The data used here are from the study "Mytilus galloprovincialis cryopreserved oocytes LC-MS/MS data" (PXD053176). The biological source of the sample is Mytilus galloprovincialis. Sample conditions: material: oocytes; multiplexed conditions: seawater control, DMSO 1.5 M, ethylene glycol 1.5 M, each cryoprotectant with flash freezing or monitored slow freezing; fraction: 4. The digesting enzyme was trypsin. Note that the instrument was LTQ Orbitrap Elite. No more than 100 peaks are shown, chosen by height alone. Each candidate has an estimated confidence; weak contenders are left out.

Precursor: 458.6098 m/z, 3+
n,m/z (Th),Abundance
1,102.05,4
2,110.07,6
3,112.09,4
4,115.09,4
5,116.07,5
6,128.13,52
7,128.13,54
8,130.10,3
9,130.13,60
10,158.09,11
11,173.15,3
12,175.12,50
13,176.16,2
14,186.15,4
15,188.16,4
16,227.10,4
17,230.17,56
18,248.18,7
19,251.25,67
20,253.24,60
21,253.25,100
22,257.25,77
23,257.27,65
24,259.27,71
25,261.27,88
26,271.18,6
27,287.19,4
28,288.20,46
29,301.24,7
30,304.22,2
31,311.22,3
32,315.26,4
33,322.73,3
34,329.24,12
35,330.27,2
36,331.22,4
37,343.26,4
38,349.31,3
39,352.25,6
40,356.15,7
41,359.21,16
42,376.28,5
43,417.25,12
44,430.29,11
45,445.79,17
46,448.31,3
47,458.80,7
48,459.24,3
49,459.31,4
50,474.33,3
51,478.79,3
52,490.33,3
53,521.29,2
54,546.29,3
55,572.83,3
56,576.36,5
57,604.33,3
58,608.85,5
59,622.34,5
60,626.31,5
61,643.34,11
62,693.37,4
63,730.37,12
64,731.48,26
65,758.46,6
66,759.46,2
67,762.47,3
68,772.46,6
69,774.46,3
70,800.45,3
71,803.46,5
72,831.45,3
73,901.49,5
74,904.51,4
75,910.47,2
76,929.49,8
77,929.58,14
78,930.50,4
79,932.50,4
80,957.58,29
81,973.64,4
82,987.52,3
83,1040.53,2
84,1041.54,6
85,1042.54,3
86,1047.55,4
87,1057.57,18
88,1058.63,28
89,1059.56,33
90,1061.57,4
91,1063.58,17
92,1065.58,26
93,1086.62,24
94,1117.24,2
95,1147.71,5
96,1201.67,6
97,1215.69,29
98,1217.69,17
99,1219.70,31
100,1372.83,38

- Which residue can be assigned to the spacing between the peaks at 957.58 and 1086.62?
  Spacing 129.04 -> glutamate (E), residue mass 129.04.

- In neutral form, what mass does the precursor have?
  The neutral mass is 1372.808 Da, from (m/z − 1.00728) × 3.

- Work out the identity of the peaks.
  175.12: y1
288.20: y2
417.25: y3
546.29: y4
643.34: y5
730.37: y6
287.19: b1
322.73: b2²⁺
731.48: b3
957.58: b5
1086.62: b6
158.09: y1-NH3
271.18: y2-NH3
626.31: y5-NH3
929.58: a5
1058.63: a6
102.05: imm E
112.09: imm R-NH3
230.17: intact tag
128.13: reporter ion
128.13: reporter ion
130.13: reporter ion

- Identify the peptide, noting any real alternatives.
  - (+229.16)-GK(+229.16)SPEEIR (prob. 99%)

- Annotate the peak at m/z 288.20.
  The peak at m/z 288.20 comes from y2, that is, the last 2 residues (IR), charge 1+.

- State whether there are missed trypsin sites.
  Number missed: 1, directly after K2.

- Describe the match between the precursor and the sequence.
  theoretical_mz=458.6099; error=-0.3 ppm.